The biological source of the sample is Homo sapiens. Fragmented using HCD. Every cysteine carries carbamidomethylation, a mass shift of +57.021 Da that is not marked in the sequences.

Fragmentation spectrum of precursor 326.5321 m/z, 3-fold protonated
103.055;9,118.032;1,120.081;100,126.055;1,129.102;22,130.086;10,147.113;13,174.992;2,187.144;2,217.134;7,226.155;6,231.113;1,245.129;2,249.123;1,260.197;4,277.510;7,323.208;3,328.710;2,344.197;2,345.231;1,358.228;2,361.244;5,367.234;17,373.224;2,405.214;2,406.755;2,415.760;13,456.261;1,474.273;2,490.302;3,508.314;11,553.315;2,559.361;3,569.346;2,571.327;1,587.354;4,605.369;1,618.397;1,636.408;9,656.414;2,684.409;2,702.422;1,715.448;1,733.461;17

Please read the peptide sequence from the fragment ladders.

The precursor has m/z 326.5321 and charge 3+, which gives a neutral mass of 976.574 Da.

Beginning at water plus a proton (19.018), read the y ions from the C-terminus:
y1 147.113: +128.095 = K
y2 260.197: +113.084 = L/I
y3 361.244: +101.047 = T
y4 508.314: +147.070 = F
y5 636.408: +128.094 = K
y6 733.461: +97.053 = P
The whole peptide (MH+) lies 244.12 above the last y ion, matching possibly F + P, or L/I + M (order not shown)

Sequence with mass gaps: <244.12>PKFTLK. Mass does not tell L from I, so L stands for either.

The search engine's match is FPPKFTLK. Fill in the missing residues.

244.12 Da is FP, whose residues add up to 244.121.
Its calculated mass is 976.575 Da, and the precursor gives 976.574.

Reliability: 99%
Fragment matches: 120.081 -> immonium F, 129.102 -> y1-H2O, 367.234 -> y6++, 733.461 -> y6, 147.113 -> y1, 415.760 -> y7++, 508.314 -> y4, 130.086 -> y1-NH3, 636.408 -> y5, 217.134 -> a2, 277.510 -> y7+++, 226.155 -> internal PK, 361.244 -> y3, 260.197 -> y2, 587.354 -> internal PKFTL, 323.208 -> internal PPK, 490.302 -> y4-H2O, 373.224 -> internal PKF, 474.273 -> internal PKFT, 684.409 -> internal PPKFTL, 358.228 -> y6-H2O++, 245.129 -> b2, 406.755 -> y7-H2O++, 571.327 -> internal PPKFT, 715.448 -> y6-H2O, 618.397 -> y5-H2O, 249.123 -> internal FT, 231.113 -> internal FT-H2O